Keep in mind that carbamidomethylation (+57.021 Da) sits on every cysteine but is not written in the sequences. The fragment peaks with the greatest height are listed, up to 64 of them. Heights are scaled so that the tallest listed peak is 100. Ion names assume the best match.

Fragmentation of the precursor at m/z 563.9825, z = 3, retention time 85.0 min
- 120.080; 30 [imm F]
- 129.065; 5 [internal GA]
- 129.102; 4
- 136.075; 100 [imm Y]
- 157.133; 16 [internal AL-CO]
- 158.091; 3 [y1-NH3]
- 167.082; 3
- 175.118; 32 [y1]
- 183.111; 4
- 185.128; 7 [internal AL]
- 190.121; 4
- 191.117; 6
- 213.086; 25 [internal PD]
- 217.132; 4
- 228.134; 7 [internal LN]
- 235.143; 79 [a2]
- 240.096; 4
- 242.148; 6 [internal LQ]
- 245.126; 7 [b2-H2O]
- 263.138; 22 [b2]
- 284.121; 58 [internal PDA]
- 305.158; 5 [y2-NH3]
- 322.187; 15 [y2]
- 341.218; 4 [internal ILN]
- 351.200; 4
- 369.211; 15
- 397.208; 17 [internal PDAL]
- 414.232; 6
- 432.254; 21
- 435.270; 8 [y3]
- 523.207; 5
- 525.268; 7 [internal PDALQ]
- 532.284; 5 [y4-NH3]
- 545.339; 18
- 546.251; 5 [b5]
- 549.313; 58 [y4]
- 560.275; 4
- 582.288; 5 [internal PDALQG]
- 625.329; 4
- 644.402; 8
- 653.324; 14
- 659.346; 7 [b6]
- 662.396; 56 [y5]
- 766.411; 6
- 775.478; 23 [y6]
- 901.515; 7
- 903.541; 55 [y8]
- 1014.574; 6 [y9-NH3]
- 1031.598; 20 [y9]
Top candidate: YVPDALQGAILNIFR, 0.99
Modifications: none; Intensity explained: 83%; Protein: Molybdate-anion transporter (PHATRDRAFT_42677, B7FP54); Residues: 475-489; Organism: Phaeodactylum tricornutum; Neutral mass: 1688.926 Da

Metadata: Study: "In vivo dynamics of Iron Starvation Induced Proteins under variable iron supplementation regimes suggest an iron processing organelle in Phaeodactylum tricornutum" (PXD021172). Species of origin: Phaeodactylum tricornutum. The sample: material: cells. Digestion: trypsin. What were the spectra measured on? Q Exactive Plus.